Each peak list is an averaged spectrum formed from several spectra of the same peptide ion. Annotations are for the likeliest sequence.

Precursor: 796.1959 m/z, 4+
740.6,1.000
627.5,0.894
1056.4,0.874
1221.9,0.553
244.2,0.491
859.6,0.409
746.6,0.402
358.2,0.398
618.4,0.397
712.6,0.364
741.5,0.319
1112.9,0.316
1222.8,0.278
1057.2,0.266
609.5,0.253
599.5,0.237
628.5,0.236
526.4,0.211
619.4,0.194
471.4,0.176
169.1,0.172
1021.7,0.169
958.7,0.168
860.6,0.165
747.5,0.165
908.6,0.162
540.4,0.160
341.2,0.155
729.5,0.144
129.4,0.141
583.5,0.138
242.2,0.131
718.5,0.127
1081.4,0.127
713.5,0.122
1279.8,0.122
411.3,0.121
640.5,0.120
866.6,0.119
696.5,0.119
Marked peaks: 244.2 [y2]; 358.2 [y3]; 471.4 [y4]; 618.4 [y5]; 746.6 [y6]; 859.6 [y7]; 958.7 [y8]; 1081.4 [y18 2+]; 1221.9 [y21 2+]; 526.4 [b5]; 627.5 [b6]; 740.6 [b7]; 908.6 [b9]; 1021.7 [b10]; 1279.8 [b12]; 640.5 [b12 2+]; 1056.4 [b19 2+]; 1112.9 [b20 2+]; 341.2 [y3-NH3]; 729.5 [y6-NH3]; 609.5 [b6-H2O]; 599.5 [a6]; 712.6 [a7]; 619.4 [y5 iso1]; 628.5 [b6 iso1]; 741.5 [b7 iso1]; 747.5 [y6 iso1]; 860.6 [y7 iso1]
Peptide: RVGVNTIPAIEEVNIFKDDLVIQFLNPK
Probability correct: 99%
Next best: none
Modifications: none
Formula: C146H237N37O42
Calculated monoisotopic mass: 3180.7547 Da
Explained intensity: 83%

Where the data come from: The sample material stems from Zea mays. The spectra were recorded with HCD fragmentation. Fragment tolerance: 0.5 m/z.